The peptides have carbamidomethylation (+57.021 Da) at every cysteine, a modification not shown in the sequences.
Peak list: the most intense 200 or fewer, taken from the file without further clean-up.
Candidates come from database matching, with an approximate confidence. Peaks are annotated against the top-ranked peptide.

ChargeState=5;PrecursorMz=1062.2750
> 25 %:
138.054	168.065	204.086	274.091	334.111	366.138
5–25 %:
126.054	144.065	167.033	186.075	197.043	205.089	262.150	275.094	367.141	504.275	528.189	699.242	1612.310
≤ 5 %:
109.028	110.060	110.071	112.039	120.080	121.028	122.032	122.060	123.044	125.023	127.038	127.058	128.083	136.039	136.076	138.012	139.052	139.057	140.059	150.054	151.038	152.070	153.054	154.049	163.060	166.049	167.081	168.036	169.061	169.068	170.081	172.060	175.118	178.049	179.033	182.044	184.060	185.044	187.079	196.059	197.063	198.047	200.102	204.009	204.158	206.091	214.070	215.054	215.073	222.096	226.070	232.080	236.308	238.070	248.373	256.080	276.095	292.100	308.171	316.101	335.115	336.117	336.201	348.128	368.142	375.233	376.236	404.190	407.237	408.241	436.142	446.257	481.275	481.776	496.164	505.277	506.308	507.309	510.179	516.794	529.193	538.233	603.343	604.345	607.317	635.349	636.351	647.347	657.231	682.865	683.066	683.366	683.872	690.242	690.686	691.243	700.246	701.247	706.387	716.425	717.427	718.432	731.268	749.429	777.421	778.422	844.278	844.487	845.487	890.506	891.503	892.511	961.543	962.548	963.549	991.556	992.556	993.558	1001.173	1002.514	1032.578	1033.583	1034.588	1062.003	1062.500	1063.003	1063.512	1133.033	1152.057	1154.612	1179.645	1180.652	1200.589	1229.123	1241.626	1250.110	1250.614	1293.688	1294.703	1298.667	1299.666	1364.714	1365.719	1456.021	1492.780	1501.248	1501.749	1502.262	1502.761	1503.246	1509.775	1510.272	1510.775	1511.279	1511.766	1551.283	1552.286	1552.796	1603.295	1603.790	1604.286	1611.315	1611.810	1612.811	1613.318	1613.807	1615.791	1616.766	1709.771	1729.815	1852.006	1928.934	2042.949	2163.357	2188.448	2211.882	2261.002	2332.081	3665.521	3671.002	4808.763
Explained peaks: 175.118 is y1 +R, 262.150 is y2 +S, 375.233 is y3 +I, 504.275 is y4 +E, 603.343 is y5 +V, 716.425 is y6 +L, 844.487 is y7 +Q, 991.556 is y8 +F, 1298.667 is y11 +GSY, 336.201 is b3 +VVH, 407.237 is b4 +A, 506.308 is b5 +V, 635.349 is b6 +E, 706.387 is b7 +A, 777.421 is b8 +A, 890.506 is b9 +L, 961.543 is b10 +A, 481.275 is b10 2+, 1032.578 is b11 +A, 1179.645 is b12 +F, 749.429 is a8, 138.054 is HexNAc fragment, 144.065 is HexNAc fragment, 168.065 is HexNAc-2H2O, 186.075 is HexNAc-H2O, 204.086 is HexNAc, 274.091 is NeuAc-H2O, 366.138 is HexHexNAc, 528.189 is Hex2HexNAc, 1509.775 is Y0 2+, 1611.315 is Y1 2+, 200.102 is int(AQ), 308.171 is int(VHA), 404.190 is int(AAFN), 120.080 is imm(F), 139.057 is HexNAc fragment 13C, 140.059 is HexNAc fragment 13C2, 169.068 is HexNAc-2H2O 13C, 187.079 is HexNAc-H2O 13C, 205.089 is HexNAc 13C, 206.091 is HexNAc 13C2, 275.094 is NeuAc-H2O 13C, 276.095 is NeuAc-H2O 13C2, 367.141 is HexHexNAc 13C, 368.142 is HexHexNAc 13C2, 376.236 is y3 13C, 408.241 is b4 13C, 481.776 is b10 2+ 13C, 505.277 is y4 13C, 507.309 is b5 13C, 529.193 is Hex2HexNAc 13C, 604.345 is y5 13C, 636.351 is b6 13C, 717.427 is y6 13C, 718.432 is y6 13C2, 778.422 is b8 13C, 845.487 is y7 13C, 891.503 is b9 13C, 892.511 is b9 13C2, 962.548 is b10 13C, 963.549 is b10 13C2, 992.556 is y8 13C, 993.558 is y8 13C2, 1033.583 is b11 13C, 1034.588 is b11 13C2, 1180.652 is b12 13C, 1299.666 is y11 13C, 1510.272 is Y0 2+ 13C, 1510.775 is Y0 2+ 13C2, 1511.279 is Y0 2+ 13C3, 1611.810 is Y1 2+ 13C, 1612.310 is Y1 2+ 13C2, 1612.811 is Y1 2+ 13C3
Proposed sequence: VVHAVEAALAAFNAQNNGSYFQLVEISR, glycosylated (about 2288 Da of glycan, composition uncertain), taking the precursor as the M+1 isotope peak
Certainty: 90%

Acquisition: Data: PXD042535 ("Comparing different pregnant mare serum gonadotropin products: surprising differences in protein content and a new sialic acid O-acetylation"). Taxon: Equus caballus. Sample conditions: material: pregnant mare serum gonadotropin product; product: company A. Peptides were produced with trypsin as the protease. The instrument in this experiment was Q Exactive.